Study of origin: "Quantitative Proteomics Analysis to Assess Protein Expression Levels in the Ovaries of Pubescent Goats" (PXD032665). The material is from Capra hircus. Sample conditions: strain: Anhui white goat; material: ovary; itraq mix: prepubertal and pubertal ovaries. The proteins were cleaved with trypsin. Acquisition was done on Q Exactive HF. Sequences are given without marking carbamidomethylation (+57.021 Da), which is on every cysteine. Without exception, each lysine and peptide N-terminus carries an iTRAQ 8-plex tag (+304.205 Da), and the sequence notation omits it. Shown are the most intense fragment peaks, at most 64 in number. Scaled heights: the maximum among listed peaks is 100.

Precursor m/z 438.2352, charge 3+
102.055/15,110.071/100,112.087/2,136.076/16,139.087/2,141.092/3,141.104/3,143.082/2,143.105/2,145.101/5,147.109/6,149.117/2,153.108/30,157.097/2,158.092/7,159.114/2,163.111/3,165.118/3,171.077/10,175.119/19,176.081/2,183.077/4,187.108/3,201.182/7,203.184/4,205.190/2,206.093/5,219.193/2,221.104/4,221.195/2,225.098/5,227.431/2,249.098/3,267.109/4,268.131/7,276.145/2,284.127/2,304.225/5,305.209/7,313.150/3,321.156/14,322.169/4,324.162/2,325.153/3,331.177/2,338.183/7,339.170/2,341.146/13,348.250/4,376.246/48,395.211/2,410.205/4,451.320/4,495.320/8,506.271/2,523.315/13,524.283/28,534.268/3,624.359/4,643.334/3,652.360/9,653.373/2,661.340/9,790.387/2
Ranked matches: {"AFEHSVYR": 0.99}
PTMs: only the fixed ones
Intensity explained: 67%
Measured neutral mass: 1311.684 Da
Order not fixed by the main ion series: S5-V6
Assigned peaks: {"y1": 175.119, "y2": 338.183, "y4": 524.283, "y5": 661.340, "y5^2+": 331.177, "y6": 790.387, "b1": 376.246, "b2": 523.315, "b3": 652.360, "b4^2+": 395.211, "y1-NH3": 158.092, "y2-NH3": 321.156, "y4-H2O": 506.271, "y5-H2O": 643.334, "y5-H2O^2+": 322.169, "a1": 348.250, "a2": 495.320, "a3": 624.359, "SV-CO internal": 159.114, "SV internal": 187.108, "HS internal": 225.098, "EH-H2O internal": 249.098, "EH internal": 267.109, "imm(E)": 102.055, "imm(H)": 110.071, "imm(R-NH3)": 112.087, "imm(Y)": 136.076}